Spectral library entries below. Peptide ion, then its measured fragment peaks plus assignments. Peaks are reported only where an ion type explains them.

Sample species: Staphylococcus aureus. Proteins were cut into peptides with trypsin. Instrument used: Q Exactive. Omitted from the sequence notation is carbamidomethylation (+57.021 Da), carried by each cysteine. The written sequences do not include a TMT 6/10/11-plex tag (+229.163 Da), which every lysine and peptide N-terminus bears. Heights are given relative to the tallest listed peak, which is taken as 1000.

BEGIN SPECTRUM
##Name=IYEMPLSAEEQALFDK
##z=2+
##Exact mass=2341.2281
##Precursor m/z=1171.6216
	1999.987[22] (y15)
	1966.961[19] (b15)
	1836.919[19] (y14)
	1707.881[40] (y13)
	1704.879[23] (b13)
	1591.789[57] (b12)
	1576.840[187] (y12)
	1558.832[19] (y12-H2O)
	1520.746[41] (b11)
	1479.784[24] (y11)
	1392.691[52] (b10)
	1366.704[94] (y10)
	1348.691[20] (y10-H2O)
	1279.672[72] (y9)
	1263.648[62] (b9)
	1208.635[55] (y8)
	1190.625[13] (y8-H2O)
	1134.604[40] (b8)
	1116.595[39] (b8-H2O)
	1079.592[76] (y7)
	1063.568[93] (b7)
	1061.585[15] (y7-H2O)
	1045.555[36] (b7-H2O)
	1035.572[19] (a7)
	976.536[113] (b6)
	950.550[88] (y6)
	948.542[41] (a6)
	933.527[37] (y6-NH3)
	932.542[17] (y6-H2O)
	863.452[65] (b5)
	822.491[151] (y5)
	805.464[19] (y5-NH3)
	766.399[593] (b4)
	751.454[166] (y4)
	738.404[139] (a4)
	734.429[20] (y4-NH3)
	638.370[268] (y3)
	635.359[1000] (b3)
	627.297[33] (PLSAEE internal)
	607.364[188] (a3)
	506.317[267] (b2)
	498.256[38] (PLSAE internal)
	491.302[183] (y2)
	478.322[52] (a2)
	376.275[788] (y1)
	369.213[14] (PLSA internal)
	343.254[531] (b1)
	315.259[323] (a1)
	298.176[27] (PLS internal)
	293.113[26] (YE internal)
	288.118[14] (SAE internal)
	280.165[20] (PLS-H2O internal)
	230.170[948] (tag ion)
	211.144[18] (PL internal)
	183.149[28] (PL-CO internal)
	136.075[15] (Y immonium)
END SPECTRUM
Probability: 0.99

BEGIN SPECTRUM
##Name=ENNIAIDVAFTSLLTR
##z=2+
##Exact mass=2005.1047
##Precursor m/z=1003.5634
	1647.909[62] (y15)
	1533.862[49] (y14)
	1419.818[67] (y13)
	1316.713[63] (b10)
	1306.737[372] (y12)
	1235.698[167] (y11)
	1169.637[310] (b9)
	1152.614[38] (b9-NH3)
	1122.615[247] (y10)
	1098.599[333] (b8)
	1081.581[39] (b8-NH3)
	1007.588[678] (y9)
	999.530[783] (b7)
	995.054[354] (p-NH3²⁺)
	982.505[88] (b7-NH3)
	908.519[200] (y8)
	884.503[377] (b6)
	856.509[40] (a6)
	837.482[89] (y7)
	771.419[784] (b5)
	754.391[48] (b5-NH3)
	743.425[57] (a5)
	700.383[49] (b4)
	690.414[93] (y6)
	589.367[92] (y5)
	587.298[1000] (b3)
	570.270[44] (b3-NH3)
	559.303[307] (a3)
	502.334[61] (y4)
	473.255[355] (b2)
	445.261[103] (a2)
	389.250[81] (y3)
	359.212[586] (b1)
	331.217[295] (a1)
	300.155[72] (AID internal)
	286.139[50] (DVA internal)
	276.166[109] (y2)
	259.140[144] (y2-NH3)
	230.170[759] (tag ion)
	229.118[47] (ID internal)
	229.093[61] (NN internal)
	215.139[41] (LT internal)
	175.119[546] (y1)
	158.092[89] (y1-NH3)
	120.081[140] (F immonium)
	112.087[78] (R-NH3 immonium)
END SPECTRUM
Probability: 0.99

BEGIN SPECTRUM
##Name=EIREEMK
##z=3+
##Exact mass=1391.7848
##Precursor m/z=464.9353
	1034.586[745] (y6)
	1017.518[82] (b6)
	1000.500[27] (b6-NH3)
	989.526[63] (a6)
	921.502[46] (y5)
	904.474[76] (y5-NH3)
	886.482[331] (b5)
	869.455[186] (b5-NH3)
	858.487[280] (a5)
	765.400[288] (y4)
	757.439[96] (b4)
	747.392[85] (y4-H2O)
	740.414[58] (b4-NH3)
	729.444[163] (a4)
	636.358[329] (y3)
	628.397[240] (b3)
	611.371[364] (b3-NH3)
	528.278[36] (IREE internal)
	507.316[765] (y2)
	472.296[309] (b2)
	454.285[56] (b2-H2O)
	444.301[97] (a2)
	376.276[780] (y1)
	359.249[24] (y1-NH3)
	359.212[655] (b1)
	331.217[208] (a1)
	259.092[33] (EE internal)
	241.082[46] (EE-H2O internal)
	231.098[24] (EE-CO internal)
	230.170[1000] (tag ion)
	112.087[165] (R-NH3 immonium)
	104.053[188] (M immonium)
	102.055[444] (E immonium)
END SPECTRUM
Probability: 0.99